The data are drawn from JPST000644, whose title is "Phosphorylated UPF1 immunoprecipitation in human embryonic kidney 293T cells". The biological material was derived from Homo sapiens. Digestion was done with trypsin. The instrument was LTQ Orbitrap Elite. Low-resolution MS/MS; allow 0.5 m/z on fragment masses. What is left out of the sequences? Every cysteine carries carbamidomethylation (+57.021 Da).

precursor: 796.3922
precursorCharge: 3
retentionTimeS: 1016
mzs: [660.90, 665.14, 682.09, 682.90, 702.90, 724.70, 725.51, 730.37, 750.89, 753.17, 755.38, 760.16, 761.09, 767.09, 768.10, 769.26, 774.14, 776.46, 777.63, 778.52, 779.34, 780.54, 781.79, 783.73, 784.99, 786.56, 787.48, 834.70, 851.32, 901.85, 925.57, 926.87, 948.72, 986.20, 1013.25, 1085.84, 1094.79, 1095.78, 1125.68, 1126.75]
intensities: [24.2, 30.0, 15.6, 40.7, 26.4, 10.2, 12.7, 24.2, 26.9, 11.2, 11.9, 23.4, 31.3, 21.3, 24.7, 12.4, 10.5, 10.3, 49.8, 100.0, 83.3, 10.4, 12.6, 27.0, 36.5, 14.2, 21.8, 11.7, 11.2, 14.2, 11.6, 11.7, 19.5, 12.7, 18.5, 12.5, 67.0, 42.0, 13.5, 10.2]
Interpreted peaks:
m/z 725.51: y6
m/z 834.70: y15^2
m/z 925.57: y8
m/z 948.72: y17^2
m/z 1013.25: y18^2
m/z 1094.79: y19^2
m/z 1125.68: y10
m/z 1126.75: y10 iso1
Proposed peptide: AQYEDIAQKSKAEAESLYQSK (confidence 80%)
Observed mass: 2386.155 Da